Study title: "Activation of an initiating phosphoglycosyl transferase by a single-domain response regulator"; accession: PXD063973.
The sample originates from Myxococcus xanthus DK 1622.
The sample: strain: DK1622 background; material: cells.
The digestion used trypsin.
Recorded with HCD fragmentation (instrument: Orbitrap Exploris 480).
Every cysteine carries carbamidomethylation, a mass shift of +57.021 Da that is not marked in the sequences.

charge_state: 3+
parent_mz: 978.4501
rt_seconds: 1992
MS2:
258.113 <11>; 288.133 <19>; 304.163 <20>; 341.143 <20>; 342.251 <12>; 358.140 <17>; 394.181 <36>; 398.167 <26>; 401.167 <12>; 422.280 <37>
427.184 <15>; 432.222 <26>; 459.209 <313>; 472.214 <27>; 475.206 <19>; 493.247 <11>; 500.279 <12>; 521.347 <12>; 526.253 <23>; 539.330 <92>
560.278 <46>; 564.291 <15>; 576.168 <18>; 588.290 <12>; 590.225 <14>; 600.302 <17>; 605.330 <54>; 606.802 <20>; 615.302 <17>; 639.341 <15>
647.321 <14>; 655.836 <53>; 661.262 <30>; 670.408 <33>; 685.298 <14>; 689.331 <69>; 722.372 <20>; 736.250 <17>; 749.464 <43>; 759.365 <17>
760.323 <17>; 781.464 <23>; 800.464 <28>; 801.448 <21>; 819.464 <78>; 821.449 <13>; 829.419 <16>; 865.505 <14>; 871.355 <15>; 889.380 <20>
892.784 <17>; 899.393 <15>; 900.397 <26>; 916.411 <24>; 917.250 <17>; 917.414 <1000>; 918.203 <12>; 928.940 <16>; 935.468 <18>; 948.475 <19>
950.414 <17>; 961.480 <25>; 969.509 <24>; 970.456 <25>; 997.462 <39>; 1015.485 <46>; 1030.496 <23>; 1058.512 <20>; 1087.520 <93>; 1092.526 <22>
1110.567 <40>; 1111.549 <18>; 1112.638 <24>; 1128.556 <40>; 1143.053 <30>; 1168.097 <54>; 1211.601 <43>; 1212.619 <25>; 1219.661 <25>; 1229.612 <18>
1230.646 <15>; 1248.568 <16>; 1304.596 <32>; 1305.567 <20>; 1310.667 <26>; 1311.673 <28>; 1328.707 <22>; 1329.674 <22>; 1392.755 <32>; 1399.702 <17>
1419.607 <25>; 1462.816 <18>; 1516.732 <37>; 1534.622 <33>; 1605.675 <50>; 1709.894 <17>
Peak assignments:
- y7, 917.41
- y7^2, 459.21
- y9, 1087.52
- y5, 689.33
- y14, 1605.68
- b9, 1015.49
- y4, 560.28
- b11-18, 1211.60
- b10-18, 1110.57
- b10, 1128.56
- b9-18, 997.46
- y13, 1534.62
- y11, 1304.60
- b12-18+i, 1311.67
- b4-18, 472.21
- b12-18, 1310.67
- y7-17, 900.40
- y3, 432.22
- y12, 1419.61
- b8, 916.41
- internal PDDVV, 526.25
- y8, 1030.50
- y2, 304.16
- b2, 288.13
- b11, 1229.61
- b13, 1399.70
- y7-18, 899.39
- internal PDDVVL, 639.34
- internal PDDV, 427.18
- internal VADN[Deamidated], 401.17
Assignment: WTTTPDDVVLTVADN[Deamidated]GCGIPMEQQER 95%
Formula: C123H193N33O46S2
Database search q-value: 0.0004
From protein: histidine kinase (asgA, Q1D8Y4)
Protein positions: 305-330
Precursor neutral mass: 2932.328 Da